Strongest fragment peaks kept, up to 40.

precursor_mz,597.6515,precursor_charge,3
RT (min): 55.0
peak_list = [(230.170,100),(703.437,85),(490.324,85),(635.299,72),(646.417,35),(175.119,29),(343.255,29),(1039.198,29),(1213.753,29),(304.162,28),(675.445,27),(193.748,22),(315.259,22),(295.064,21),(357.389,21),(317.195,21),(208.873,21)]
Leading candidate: (+229.16)-IFVGGLNPETTEER
Estimated confidence: 99%
Modified residues: a TMT 6/10/11-plex tag on the N-terminus
Error: -4.8 ppm
Cleavages seen: 7 of 13
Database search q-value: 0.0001
From protein: Heterogeneous nuclear ribonucleoprotein A/B (hnrnpaba, Q6NYU8)
Taxon: Danio rerio
Measured neutral mass: 1789.933 Da
Fragment matches: 175.119 [y1] | 230.170 [cleaved tag] | 304.162 [y2] | 315.259 [a1] | 343.255 [b1] | 490.324 [b2] | 635.299 [y5] | 646.417 [b4] | 675.445 [a5] | 703.437 [b5]

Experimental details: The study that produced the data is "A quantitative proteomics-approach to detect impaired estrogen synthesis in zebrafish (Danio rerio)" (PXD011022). The sample material stems from Danio rerio. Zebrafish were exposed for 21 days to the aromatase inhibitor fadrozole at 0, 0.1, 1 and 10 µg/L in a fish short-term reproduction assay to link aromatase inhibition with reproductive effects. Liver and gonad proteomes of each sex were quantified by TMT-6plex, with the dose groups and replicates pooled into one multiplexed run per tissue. Conditions of this sample: material: liver; time: 21 days exposure. The enzyme used for digestion was trypsin. Acquisition was done on Q Exactive.